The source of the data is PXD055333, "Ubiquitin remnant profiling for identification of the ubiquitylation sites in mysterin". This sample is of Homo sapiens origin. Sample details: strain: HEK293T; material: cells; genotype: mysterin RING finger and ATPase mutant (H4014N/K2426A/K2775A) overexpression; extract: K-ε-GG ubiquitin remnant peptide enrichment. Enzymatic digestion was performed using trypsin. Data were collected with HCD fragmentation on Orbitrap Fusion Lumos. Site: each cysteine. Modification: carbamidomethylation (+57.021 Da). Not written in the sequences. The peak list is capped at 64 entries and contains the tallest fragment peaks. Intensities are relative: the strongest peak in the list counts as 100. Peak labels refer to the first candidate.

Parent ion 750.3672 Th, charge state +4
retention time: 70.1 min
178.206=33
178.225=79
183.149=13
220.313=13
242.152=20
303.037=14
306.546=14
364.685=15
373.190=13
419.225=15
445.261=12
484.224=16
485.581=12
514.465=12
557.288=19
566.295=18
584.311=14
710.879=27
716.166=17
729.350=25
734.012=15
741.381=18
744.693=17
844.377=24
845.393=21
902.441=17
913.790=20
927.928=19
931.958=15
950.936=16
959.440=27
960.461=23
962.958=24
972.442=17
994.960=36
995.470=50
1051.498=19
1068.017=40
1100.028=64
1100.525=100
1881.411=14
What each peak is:
373.19: b3
419.23: y4
484.22: b4-NH3
566.30: y5
729.35: y6
844.38: y7
913.79: y23 3+
950.94: y16-NH3 2+
959.44: y16 2+
962.96: y17-CH4SO 2+
972.44: y8
994.96: y17 2+
995.47: y17 2+ 13C
1051.50: y18 2+
1100.03: y19 2+
1100.53: y19 2+ 13C
Peptide matches:
* QMLQGK(gg)PLADTM(ox)RPDTLQDYFGQSK | probable
Calculated monoisotopic mass: 2997.4324 Da
Precursor error: +2.4 ppm
Bond coverage: 11 of 24
Protein match: ATPase WRNIP1 (WRNIP1, Q96S55)
Location: 220-244
Protein's organism: Homo sapiens
Order taken from the database: Q1-M2, Q4-K6, D10-L17, G22-K25